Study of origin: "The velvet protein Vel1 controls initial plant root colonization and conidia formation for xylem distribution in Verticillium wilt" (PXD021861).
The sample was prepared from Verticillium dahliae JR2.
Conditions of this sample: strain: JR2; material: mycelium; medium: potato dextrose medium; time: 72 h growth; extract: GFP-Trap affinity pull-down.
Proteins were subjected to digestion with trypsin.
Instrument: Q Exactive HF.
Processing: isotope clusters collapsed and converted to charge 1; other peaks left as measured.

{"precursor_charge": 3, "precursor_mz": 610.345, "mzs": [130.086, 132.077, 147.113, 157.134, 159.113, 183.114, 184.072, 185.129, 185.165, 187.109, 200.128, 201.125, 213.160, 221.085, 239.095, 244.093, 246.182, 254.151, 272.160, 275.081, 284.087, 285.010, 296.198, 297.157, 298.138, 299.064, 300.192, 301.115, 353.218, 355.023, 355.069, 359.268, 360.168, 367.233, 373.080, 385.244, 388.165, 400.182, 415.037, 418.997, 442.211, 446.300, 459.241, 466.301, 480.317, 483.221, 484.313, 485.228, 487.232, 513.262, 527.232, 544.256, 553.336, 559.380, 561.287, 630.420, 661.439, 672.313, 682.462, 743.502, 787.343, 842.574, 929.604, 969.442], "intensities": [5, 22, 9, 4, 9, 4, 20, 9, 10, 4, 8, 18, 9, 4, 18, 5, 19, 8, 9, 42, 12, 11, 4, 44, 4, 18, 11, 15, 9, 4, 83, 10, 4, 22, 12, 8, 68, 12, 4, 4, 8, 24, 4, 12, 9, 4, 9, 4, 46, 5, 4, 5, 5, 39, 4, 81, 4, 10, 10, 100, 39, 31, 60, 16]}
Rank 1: [Carbamidomethyl]-GC[Carbamidomethyl]IVGQDLSVLALSIVK
Estimated confidence: 90%
Elemental formula: C80H141N21O25S
Intensity explained: 66%
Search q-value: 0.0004
Source protein: 40S ribosomal protein S6 (BJF96_g298, A0A366NXJ3)
Residues: 99-115
Observed mass: 1828.013 Da
Order not fixed by the main ion series: G1-C2
Labelled peaks: 743.502 y7 | 630.420 y6 | 388.165 b3 | 929.604 y9 | 487.232 b4 | 275.081 b2 | 787.343 b7 | 559.380 y5 | 842.574 y8 | 446.300 y4 | 246.182 y2 | 201.125 internal LS | 969.442 b9-H2O | 301.115 internal GQD | 400.182 internal VGQD | 300.192 internal LSV | 185.165 internal IV-CO | 359.268 y3 | 672.313 b6 | 185.129 internal LA | 159.113 internal SV-CO | 272.160 internal ALS | 147.113 y1 | 213.160 internal IV | 385.244 internal LALS | 254.151 internal ALS-H2O | 244.093 internal QD | 544.256 b5 | 130.086 y1-NH3 | 157.134 internal LA-CO | 360.168 a3 | 187.109 internal SV | 459.241 a4 | 183.114 internal LS-H2O